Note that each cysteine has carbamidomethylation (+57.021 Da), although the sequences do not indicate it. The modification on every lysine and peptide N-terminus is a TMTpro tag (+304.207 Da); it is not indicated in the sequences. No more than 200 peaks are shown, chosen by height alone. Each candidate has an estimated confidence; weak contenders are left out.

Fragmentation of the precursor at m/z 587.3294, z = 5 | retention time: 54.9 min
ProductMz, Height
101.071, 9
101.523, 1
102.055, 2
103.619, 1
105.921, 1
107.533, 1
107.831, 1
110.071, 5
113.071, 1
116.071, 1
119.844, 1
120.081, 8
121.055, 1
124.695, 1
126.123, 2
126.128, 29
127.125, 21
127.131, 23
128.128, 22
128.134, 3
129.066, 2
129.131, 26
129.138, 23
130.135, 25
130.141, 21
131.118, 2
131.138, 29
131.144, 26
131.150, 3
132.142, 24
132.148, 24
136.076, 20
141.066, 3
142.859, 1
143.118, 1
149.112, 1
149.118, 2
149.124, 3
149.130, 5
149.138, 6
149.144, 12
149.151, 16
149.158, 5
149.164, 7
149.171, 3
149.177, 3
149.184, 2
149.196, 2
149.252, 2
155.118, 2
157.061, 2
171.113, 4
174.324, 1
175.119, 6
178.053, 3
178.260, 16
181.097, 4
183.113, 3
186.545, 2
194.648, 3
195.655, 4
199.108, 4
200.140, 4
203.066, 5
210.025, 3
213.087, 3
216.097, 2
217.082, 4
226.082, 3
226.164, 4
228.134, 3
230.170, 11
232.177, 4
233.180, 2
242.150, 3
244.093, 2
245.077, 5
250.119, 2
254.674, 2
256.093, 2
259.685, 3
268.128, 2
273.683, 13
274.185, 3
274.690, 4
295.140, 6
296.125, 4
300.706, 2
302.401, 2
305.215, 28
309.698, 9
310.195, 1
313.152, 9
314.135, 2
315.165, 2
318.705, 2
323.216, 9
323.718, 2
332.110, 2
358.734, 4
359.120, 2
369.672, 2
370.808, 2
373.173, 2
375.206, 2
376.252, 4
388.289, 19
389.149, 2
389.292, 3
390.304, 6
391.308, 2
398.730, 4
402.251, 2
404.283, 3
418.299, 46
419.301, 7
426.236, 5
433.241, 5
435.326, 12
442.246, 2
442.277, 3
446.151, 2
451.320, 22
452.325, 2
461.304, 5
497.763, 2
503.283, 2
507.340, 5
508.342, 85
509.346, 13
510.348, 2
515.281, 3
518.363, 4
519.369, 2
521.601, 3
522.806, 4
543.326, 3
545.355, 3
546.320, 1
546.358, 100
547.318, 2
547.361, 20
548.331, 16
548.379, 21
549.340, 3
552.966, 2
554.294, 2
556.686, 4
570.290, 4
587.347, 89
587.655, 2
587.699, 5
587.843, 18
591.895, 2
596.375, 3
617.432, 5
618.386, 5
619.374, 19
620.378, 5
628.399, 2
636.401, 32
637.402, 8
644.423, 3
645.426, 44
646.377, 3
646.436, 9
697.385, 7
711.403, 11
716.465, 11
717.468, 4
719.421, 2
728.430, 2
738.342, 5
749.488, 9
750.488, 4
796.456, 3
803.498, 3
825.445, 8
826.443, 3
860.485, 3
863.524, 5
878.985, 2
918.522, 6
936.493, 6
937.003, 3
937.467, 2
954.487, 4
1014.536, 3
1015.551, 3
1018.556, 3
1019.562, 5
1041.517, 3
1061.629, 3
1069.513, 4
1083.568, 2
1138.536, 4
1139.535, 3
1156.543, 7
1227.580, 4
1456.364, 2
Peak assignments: 451.320 -> y1 +K; 226.164 -> y1²⁺; 508.342 -> y2 +G; 254.674 -> y2²⁺; 636.401 -> y3 +Q; 318.705 -> y3²⁺; 749.488 -> y4 +L; 863.524 -> y5 +N; 1061.629 -> y7 +PT; 418.299 -> b1 +L; 546.358 -> b2 +Q; 645.426 -> b3 +V; 716.465 -> b4 +A; 803.498 -> b5 +S; 918.522 -> b6 +D; 878.985 -> b10²⁺; 618.386 -> y3-H2O; 619.374 -> y3-NH3; 522.806 -> y7-NH3²⁺; 628.399 -> b3-NH3; 1083.568 -> b14-H2O²⁺; 390.304 -> a1; 518.363 -> a2; 617.432 -> a3; 143.118 -> internal VA-CO; 171.113 -> internal VA; 181.097 -> internal PT-H2O; 199.108 -> internal PT; 200.140 -> internal QV-CO; 203.066 -> internal SD; 213.087 -> internal DP; 216.097 -> internal TN; 217.082 -> internal DE-CO; 226.082 -> internal EN-H2O; 228.134 -> internal QV; 242.150 -> internal LQ; 244.093 -> internal EN; 245.077 -> internal DE; 295.140 -> internal PTN-H2O; 296.125 -> internal DPT-H2O; 313.152 -> internal PTN; 314.135 -> internal DPT; 332.110 -> internal SDE; 359.120 -> internal DEN; 373.173 -> internal VASD; 426.236 -> internal PTNL; 446.151 -> internal SDEN; 554.294 -> internal PTNLQ; 596.375 -> internal YK; 711.403 -> internal YKD; 825.445 -> internal NYKD; 101.071 -> Q immonium; 102.055 -> E immonium; 136.076 -> Y immonium; 305.215 -> tag ion; 126.123 -> reporter; 126.128 -> reporter; 127.125 -> reporter; 127.131 -> reporter; 128.128 -> reporter; 128.134 -> reporter; 129.131 -> reporter; 129.138 -> reporter; 130.135 -> reporter; 130.141 -> reporter; 131.138 -> reporter; 131.144 -> reporter; 131.150 -> reporter; 132.142 -> reporter; 132.148 -> reporter; 391.308 -> a1 13C; 419.301 -> b1 13C; 452.325 -> y1 13C; 509.346 -> y2 13C; 510.348 -> y2 13C2; 519.369 -> a2 13C; 547.361 -> b2 13C; 620.378 -> y3-NH3 13C; 637.402 -> y3 13C; 717.468 -> b4 13C; 750.488 -> y4 13C; 826.443 -> internal NYKD 13C
Leading candidate: LQVASDENYKDPTNLQGK (near certain, 99%)
Modifications: only the fixed ones; Formula: C110[13C]21H213N27[15N]6O41; Bonds covered: 13 of 17; Species: Mus musculus; Observed mass: 2931.611 Da

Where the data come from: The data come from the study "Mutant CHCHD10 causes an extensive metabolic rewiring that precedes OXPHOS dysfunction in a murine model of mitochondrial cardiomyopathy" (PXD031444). Taxonomy: Mus musculus. Sample conditions: material: heart. The digest was prepared with trypsin. Fragmentation was carried out by HCD, with Orbitrap Fusion Lumos as the instrument.